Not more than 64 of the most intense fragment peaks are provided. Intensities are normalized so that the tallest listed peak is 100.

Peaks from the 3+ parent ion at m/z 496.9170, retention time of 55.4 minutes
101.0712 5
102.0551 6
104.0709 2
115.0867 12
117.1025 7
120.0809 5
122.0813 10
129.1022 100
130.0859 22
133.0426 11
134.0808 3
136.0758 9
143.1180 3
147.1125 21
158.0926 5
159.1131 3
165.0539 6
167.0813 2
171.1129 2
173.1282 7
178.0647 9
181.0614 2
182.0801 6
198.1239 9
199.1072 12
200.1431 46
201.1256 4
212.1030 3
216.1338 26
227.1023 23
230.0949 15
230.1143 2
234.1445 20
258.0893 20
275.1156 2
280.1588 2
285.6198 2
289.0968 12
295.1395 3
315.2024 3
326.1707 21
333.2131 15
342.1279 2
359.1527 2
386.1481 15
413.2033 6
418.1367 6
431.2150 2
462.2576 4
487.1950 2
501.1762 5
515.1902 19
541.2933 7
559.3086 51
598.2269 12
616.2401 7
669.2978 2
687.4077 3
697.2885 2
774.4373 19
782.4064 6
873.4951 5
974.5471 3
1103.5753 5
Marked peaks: 101.0712: immonium Q; 102.0551: immonium E; 129.1022: y1-H2O; 130.0859: y1-NH3; 133.0426: immonium C(cam); 147.1125: y1; 199.1072: internal PE-CO; 216.1338: y2-H2O; 227.1023: internal PE; 230.0949: a2; 234.1445: y2; 258.0893: b2; 280.1588: y5(2+); 289.0968: internal C(cam)Q; 315.2024: y3-H2O; 326.1707: internal PEV; 333.2131: y3; 359.1527: internal QET; 386.1481: b3; 413.2033: internal PEVS; 418.1367: internal C(cam)QE; 462.2576: y4; 487.1950: a4; 515.1902: b4; 541.2933: y5-H2O; 559.3086: y5; 598.2269: b5-H2O; 616.2401: b5; 687.4077: y6; 697.2885: b6-H2O; 774.4373: y7; 873.4951: y8; 974.5471: y9; 1103.5753: y10
Putative peptide: PC(cam)QETVSKPEVSK
Posterior probability: 99%
Precursor mass error: +0.1 ppm
From protein: Proline-rich transmembrane protein 2 (PRRT2, Q7Z6L0)
Measured neutral mass: 1487.729 Da

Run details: Taxonomy: Homo sapiens. Fragmentation type: HCD.